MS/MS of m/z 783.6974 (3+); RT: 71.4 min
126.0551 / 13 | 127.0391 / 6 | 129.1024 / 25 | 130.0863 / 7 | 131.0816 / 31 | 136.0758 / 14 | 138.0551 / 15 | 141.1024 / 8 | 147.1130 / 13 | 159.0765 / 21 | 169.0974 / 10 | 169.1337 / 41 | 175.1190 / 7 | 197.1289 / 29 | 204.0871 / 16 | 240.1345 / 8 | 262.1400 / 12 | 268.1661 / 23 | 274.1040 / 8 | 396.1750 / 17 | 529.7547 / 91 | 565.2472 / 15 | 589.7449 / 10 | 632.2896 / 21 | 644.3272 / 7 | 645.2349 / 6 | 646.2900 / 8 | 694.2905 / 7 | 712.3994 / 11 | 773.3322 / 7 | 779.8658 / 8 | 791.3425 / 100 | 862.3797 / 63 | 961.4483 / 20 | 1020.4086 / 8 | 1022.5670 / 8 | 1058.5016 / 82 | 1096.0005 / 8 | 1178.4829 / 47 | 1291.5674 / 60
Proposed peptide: SADDSATTAKDDIPVAPETSDDK [99%]
Mods: none; Theoretical neutral mass: 2348.0503 Da; Error: +8.5 ppm; Protein match: Uncharacterized protein (778506, A0A8R2GCP9); Residues: 239-261; Stretches of unproven order: S1-A2, D4-D12, T19-D21
Ions assigned: 129.1024: y1-H2O | 130.0863: y1-NH3 | 131.0816: a2 | 141.1024: int(AP-CO) | 147.1130: y1 | 159.0765: b2 | 169.0974: int(AP) | 169.1337: int(PV-CO) | 197.1289: int(PV) | 262.1400: y2 | 268.1661: int(PVA) | 274.1040: b3 | 396.1750: y7++ | 529.7547: y10++ | 565.2472: y5 | 589.7449: b12++ | 645.2349: int(PETSDD) | 646.2900: b13++ | 694.2905: y6 | 773.3322: y7-H2O | 779.8658: b16++ | 791.3425: y7 | 862.3797: y8 | 961.4483: y9 | 1058.5016: y10 | 1096.0005: y21++ | 1178.4829: b12 | 1291.5674: b13

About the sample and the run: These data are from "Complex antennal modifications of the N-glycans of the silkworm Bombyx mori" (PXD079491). Taxonomy: Bombyx mori. The sample: extract: HILIC glycopeptide enrichment, trypsin in-solution digest. Digested with trypsin. Spectra from Q Exactive HF, fragmentation method HCD.